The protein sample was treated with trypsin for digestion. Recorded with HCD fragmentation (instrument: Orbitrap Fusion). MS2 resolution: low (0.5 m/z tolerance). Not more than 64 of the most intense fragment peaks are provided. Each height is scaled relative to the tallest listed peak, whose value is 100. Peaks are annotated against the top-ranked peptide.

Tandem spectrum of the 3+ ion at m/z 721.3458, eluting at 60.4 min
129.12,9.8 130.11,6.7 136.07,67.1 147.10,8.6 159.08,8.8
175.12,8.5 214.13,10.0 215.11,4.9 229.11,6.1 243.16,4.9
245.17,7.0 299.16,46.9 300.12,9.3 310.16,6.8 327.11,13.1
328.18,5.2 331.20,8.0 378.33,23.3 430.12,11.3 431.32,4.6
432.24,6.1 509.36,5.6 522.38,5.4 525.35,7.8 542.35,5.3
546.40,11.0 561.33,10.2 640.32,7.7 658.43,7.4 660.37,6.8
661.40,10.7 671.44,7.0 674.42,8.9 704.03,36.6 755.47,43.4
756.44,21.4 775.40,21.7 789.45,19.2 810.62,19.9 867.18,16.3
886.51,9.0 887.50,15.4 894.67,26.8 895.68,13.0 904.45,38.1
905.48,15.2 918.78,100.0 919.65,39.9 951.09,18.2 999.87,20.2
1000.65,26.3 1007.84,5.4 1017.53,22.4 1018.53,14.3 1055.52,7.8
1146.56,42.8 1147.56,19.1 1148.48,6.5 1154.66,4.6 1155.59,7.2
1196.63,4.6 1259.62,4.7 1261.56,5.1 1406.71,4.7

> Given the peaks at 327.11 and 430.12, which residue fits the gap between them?
The two peaks differ by 103.01; this matches cysteine (C), residue mass 103.01.

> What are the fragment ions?
147.10 y1+ +K, 310.16 y2+ +Y, 755.47 y6+, 378.33 y6++, 1196.63 y10+, 1406.71 y12+ +PL, 704.03 y12++, 867.18 y15++ +LNV, 918.78 y16++ +C, 327.11 b2+ +YY, 430.12 b3+ +C, 129.12 y1-H2O+, 299.16 a2+, 810.62 y14++ or b14-H2O++, 999.87 y17++ or b17-H2O++, 136.07 Y immonium, 431.32 b3+ isotope

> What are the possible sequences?
YYCLNVPLRDGIDDQSYK
How sure: 99%
Lower-ranked matches: -

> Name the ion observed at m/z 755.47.
The peak at m/z 755.47 is the ion y6+, which here means the last 6 residues (DDQSYK), charge 1+.